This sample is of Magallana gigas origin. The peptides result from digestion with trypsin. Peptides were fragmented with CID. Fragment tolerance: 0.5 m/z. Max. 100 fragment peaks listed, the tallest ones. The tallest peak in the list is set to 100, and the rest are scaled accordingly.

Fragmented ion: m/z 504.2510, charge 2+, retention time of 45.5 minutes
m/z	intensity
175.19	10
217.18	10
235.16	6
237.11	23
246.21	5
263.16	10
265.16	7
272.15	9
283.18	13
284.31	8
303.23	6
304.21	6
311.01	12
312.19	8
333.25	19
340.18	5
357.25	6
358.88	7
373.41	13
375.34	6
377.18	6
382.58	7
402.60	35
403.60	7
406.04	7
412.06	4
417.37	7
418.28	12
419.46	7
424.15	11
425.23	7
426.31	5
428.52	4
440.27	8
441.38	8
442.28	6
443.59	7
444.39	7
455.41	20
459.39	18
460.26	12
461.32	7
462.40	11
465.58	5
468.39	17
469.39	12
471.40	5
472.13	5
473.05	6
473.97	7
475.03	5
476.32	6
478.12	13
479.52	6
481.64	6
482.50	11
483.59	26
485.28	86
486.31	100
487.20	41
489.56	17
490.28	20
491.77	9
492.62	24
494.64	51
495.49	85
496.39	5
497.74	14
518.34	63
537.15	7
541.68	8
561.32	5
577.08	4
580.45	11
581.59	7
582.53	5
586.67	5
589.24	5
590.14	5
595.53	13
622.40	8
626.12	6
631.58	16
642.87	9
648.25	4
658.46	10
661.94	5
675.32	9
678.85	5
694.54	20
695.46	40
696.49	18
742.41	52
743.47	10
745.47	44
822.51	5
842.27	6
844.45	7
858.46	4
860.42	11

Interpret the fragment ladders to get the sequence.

Precursor neutral mass is 1006.487 Da (m/z 504.2510, charge state 2+).

y ions, from the C-terminus, starting at water plus a proton (19.018):
y2 333.25: +314.23 = possibly K/Q + W
y3 461.32: +128.07 = K/Q
y4 518.34: +57.02 = G
y6 745.47: +227.13 = possibly A + R, or K/Q + V, or L/I + N
y7 860.42: +114.95 = D
The whole peptide (MH+) lies 147.07 above the last y ion, matching F

b-ion ladder, read starting at the N-terminus, from a single proton (1.007):
b2 263.16: +262.15 = possibly D + F, or D + M(+15.99), or M + M, or V + Y
b3 377.18: +114.02 = N
b4 490.28: +113.10 = L/I
b6 675.32: +185.04 = possibly A + N, or G + K/Q
Delta mass, final b ion to full peptide (MH+ minus water): 314.16 = possibly K/Q + W

Together the steps give FDNLG(K/Q)<gap 314.23>, with each open stretch written as its mass. I and L are not distinguished.

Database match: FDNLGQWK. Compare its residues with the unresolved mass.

WK accounts for the 314.23 gap (calc. 314.174).
Total: 1006.487 Da calculated, 1006.487 Da from the precursor.

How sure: 0.99
Annotation: 235.16 is a(2) | 263.16 is b(2) | 333.25 is y(2) | 373.41 is y(6)^2 | 377.18 is b(3) | 461.32 is y(3) | 490.28 is b(4) | 495.49 is precursor-H2O^2 | 518.34 is y(4) | 675.32 is b(6) | 745.47 is y(6) | 844.45 is b(7)-NH3 | 860.42 is y(7)